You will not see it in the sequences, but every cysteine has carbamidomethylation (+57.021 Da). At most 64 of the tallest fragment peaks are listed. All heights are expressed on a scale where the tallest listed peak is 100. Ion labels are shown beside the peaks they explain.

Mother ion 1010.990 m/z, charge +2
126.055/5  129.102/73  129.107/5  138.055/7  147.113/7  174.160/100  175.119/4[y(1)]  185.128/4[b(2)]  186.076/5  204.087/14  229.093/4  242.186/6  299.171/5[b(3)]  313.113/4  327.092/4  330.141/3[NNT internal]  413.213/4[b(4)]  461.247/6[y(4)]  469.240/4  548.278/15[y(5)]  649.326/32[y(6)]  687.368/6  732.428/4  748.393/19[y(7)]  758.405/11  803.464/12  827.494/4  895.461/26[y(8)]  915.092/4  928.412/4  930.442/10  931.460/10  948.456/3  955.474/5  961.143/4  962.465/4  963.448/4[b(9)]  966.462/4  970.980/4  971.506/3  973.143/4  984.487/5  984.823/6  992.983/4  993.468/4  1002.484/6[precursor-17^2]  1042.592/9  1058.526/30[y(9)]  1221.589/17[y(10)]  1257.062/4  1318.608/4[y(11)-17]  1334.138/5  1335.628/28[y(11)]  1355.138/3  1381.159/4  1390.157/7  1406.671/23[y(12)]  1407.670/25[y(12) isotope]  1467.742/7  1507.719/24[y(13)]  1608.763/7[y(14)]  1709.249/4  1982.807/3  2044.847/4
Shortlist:
- LANNTTANYYFVTSANTR (very strong, 99%)
PTMs: none
Molecular formula: C88H133N25O30
Calculated monoisotopic mass: 2019.9650 Da
Bonds covered: 14 of 17
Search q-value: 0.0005
Observed mass: 2019.965 Da
Order taken from the database: L1-A2, A15-T17

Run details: Recorded for this sample: organism: Lactiplantibacillus plantarum; strain: PCM 2675; material: extracellular vesicles; medium: MRS agar. Digestion enzyme: trypsin. Recorded on Q Exactive HF.